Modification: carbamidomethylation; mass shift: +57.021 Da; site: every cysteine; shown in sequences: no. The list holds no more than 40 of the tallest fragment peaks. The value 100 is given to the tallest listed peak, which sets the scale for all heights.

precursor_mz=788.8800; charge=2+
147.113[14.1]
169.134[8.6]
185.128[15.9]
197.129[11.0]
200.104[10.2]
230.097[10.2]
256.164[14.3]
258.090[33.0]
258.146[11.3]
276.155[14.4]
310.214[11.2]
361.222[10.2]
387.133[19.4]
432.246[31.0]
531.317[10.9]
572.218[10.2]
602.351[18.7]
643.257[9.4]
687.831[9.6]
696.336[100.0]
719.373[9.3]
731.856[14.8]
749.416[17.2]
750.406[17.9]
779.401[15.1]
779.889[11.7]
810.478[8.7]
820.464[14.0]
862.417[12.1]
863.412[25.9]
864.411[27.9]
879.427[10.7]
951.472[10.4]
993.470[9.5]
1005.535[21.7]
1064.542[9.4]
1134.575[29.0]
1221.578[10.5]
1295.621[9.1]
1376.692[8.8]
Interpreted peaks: {"y1": 147.113, "internal-QA": 200.104, "internal-PC-CO": 230.097, "internal-VGV": 256.164, "internal-PC": 258.090, "y2-H2O": 258.146, "y2": 276.155, "internal-PCE": 387.133, "y4": 432.246, "y5": 531.317, "b5": 572.218, "y6": 602.351, "y13-NH3^2+": 687.831, "y13^2+": 696.336, "y14^2+": 731.856, "y7": 749.416, "y8": 820.464, "y10": 1005.535, "y11": 1134.575}
Top candidate: [Carbamyl]-AAPCEGQAFAVGVEK
Confidence: very high
Other possibilities: none
Modified residues: carbamylation on the N-terminus
Formula: C67H105N19O23S
Precursor error: +6.5 ppm
Cleavages seen: 11 of 14
Protein match: Zinc finger C3HC-type protein 1 (ZC3HC1, Q86WB0)
Protein positions: 2-16
Order not fixed by the main ion series: P3-C4, G6-Q7, G12-V13

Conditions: The sample derives from Homo sapiens. Digestion of the proteins employed trypsin. The method of fragmentation was HCD.